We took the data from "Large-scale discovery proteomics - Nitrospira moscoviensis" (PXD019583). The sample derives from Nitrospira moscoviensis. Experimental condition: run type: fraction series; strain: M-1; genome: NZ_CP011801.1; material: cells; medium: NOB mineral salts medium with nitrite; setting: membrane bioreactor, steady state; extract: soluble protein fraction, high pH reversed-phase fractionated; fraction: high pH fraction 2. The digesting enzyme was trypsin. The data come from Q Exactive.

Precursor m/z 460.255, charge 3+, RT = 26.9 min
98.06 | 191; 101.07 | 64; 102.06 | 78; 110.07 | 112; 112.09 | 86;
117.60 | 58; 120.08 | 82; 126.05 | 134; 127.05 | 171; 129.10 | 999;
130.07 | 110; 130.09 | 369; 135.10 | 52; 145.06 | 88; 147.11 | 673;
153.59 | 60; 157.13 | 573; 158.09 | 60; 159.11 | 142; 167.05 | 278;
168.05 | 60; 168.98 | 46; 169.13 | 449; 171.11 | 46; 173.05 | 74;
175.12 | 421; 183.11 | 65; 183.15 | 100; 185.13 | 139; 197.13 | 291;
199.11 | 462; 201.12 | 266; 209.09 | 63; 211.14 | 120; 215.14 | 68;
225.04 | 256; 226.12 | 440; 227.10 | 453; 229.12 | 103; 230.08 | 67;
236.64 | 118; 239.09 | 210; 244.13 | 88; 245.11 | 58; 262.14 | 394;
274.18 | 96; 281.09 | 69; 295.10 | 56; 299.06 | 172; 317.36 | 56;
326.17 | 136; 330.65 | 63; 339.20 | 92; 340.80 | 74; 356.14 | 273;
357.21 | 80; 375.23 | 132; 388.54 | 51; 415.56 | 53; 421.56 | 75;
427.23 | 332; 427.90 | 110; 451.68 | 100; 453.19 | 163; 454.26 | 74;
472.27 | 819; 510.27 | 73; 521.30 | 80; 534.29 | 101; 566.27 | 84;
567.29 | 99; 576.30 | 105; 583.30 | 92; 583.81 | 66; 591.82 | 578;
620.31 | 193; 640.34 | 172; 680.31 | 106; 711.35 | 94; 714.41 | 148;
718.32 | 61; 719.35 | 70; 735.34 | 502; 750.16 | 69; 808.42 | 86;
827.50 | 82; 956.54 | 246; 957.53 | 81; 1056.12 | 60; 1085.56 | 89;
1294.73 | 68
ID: VPPEELNKPLDK (almost certain, 99%)
Modifications: none
Formula: C62H103N15O20
Calculated mass: 1377.7504 Da
Intensity explained: 43%
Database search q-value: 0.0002
Protein: Putative Acriflavine resistance protein A (NITMOv2_2411, A0A0K2GCZ0)
Neutral mass: 1377.743 Da
What each peak is:
102.06 E immonium
129.10 y1-H2O
130.09 y1-NH3
147.11 y1
169.13 a2
197.13 b2
236.64 y4++
244.13 y2-H2O
245.11 y2-NH3
262.14 y2
326.17 int. PLD
356.14 int. PEE
357.21 y3-H2O
427.23 y11+++
453.19 int. PPEE
472.27 y4
534.29 y9-H2O++
566.27 int. PPEEL
583.30 y10-NH3++
591.82 y10++
640.34 y11++
714.41 y6
827.50 y7
956.54 y8